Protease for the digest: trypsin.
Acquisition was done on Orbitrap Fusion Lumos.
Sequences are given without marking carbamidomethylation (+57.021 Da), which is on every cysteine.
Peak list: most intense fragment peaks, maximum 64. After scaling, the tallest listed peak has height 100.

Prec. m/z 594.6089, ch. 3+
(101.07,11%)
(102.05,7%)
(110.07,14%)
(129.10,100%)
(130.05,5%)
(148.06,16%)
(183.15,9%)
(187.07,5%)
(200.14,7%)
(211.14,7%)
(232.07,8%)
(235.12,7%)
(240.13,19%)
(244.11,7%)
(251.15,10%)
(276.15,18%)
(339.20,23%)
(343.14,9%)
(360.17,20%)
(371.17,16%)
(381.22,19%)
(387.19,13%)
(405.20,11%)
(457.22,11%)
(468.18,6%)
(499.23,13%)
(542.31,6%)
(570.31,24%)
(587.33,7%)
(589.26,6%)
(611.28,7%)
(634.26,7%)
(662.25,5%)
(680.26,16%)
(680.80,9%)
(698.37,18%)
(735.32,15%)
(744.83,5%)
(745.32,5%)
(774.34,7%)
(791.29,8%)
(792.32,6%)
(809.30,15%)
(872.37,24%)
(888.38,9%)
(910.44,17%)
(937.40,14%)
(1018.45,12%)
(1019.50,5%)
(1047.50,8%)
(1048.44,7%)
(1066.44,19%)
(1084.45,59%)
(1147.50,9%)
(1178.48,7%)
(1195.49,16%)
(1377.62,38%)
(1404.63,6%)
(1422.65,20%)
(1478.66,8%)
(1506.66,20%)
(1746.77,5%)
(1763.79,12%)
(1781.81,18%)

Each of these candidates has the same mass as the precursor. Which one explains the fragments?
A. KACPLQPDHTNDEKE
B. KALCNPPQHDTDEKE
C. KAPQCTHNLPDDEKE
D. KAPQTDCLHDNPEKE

A - KACPLQPDHTNDEKE. Matched fragment ions of the b and y series: 17 for A, 7 for B, 6 for C and 6 for D.

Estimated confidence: 99%
Annotated peaks: 148.06 is y1 | 276.15 is y2 | 405.20 is y3 | 634.26 is y5 | 735.32 is y6 | 872.37 is y7 | 1084.45 is y9 | 1422.65 is y12 | 200.14 is b2 | 360.17 is b3 | 457.22 is b4 | 570.31 is b5 | 698.37 is b6 | 910.44 is b8 | 1047.50 is b9 | 1377.62 is b12 | 1506.66 is b13 | 130.05 is y1-H2O | 387.19 is y3-H2O | 1066.44 is y9-H2O | 1195.49 is y10-NH3 | 1404.63 is y12-H2O | 343.14 is b3-NH3 | 680.80 is b12-NH3^2+ | 744.83 is b13-H2O^2+ | 745.32 is b13-NH3^2+ | 542.31 is a5 | 1019.50 is a9 | 1478.66 is a13 | 1781.81 is precursor | 183.15 is internal-PL-CO | 211.14 is internal-PL | 232.07 is internal-AC | 339.20 is internal-PLQ | 371.17 is internal-CPL | 468.18 is internal-DHTN | 499.23 is internal-CPLQ | 101.07 is Imm-Q | 102.05 is Imm-E | 110.07 is Imm-H